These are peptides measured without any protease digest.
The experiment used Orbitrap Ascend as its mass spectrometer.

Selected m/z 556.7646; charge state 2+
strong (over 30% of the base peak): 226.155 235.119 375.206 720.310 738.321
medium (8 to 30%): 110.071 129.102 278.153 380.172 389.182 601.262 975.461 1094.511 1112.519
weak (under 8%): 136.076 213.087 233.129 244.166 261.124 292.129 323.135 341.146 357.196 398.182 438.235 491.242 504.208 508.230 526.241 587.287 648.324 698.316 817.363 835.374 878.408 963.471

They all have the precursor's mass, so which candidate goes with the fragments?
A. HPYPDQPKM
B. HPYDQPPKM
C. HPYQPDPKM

Candidate C: HPYQPDPKM.

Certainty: almost certain, 99%
Explained peaks:
m/z 278.153: y2
m/z 375.206: y3
m/z 587.287: y5
m/z 878.408: y7
m/z 975.461: y8
m/z 235.119: b2
m/z 398.182: b3
m/z 526.241: b4
m/z 738.321: b6
m/z 835.374: b7
m/z 963.471: b8
m/z 261.124: y2-NH3
m/z 357.196: y3-H2O
m/z 698.316: y6-NH3
m/z 380.172: b3-H2O
m/z 508.230: b4-H2O
m/z 720.310: b6-H2O
m/z 817.363: b7-H2O
m/z 1112.519: p
m/z 213.087: int(PD)
m/z 226.155: int(PK)
m/z 292.129: int(YQ)
m/z 341.146: int(QPD)
m/z 389.182: int(PYQ)
m/z 438.235: int(PDPK)
m/z 504.208: int(YQPD)
m/z 601.262: int(PYQPD)
m/z 110.071: imm. H
m/z 136.076: imm. Y